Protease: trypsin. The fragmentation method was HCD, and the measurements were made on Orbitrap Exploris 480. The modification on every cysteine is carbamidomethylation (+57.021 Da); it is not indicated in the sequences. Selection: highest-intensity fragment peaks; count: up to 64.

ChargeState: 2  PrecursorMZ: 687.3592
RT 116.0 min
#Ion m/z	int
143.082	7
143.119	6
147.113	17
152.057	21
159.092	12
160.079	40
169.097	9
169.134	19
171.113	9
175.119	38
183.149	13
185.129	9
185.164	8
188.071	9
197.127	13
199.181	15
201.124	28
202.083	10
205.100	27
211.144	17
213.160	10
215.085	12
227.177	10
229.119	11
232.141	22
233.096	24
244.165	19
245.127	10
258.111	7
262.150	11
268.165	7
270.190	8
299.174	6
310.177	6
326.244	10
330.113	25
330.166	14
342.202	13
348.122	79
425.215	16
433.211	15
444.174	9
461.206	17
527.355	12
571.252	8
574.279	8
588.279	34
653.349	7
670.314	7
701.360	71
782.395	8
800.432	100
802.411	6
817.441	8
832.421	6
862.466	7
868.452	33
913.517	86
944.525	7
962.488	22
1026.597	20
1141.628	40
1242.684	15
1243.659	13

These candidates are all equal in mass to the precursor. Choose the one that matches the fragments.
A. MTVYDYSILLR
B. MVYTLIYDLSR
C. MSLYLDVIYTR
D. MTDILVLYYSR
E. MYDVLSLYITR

D fits best. The b and y ion matches total 4 for A, 3 for B, 2 for C, 13 for D and 2 for E.

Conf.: very high
Annotation: 175.119 is y1 | 262.150 is y2 | 425.215 is y3 | 588.279 is y4 | 701.360 is y5 | 800.432 is y6 | 913.517 is y7 | 1026.597 is y8 | 1141.628 is y9 | 1242.684 is y10 | 233.096 is b2 | 348.122 is b3 | 461.206 is b4 | 245.127 is y2-NH3 | 571.252 is y4-NH3 | 215.085 is b2-H2O | 330.113 is b3-H2O | 205.100 is a2 | 433.211 is a4 | 185.164 is internal LV-CO | 199.181 is internal IL-CO | 201.124 is internal DI-CO | 213.160 is internal LV | 227.177 is internal IL | 229.119 is internal DI | 326.244 is internal ILV | 330.166 is internal TDI | 342.202 is internal DIL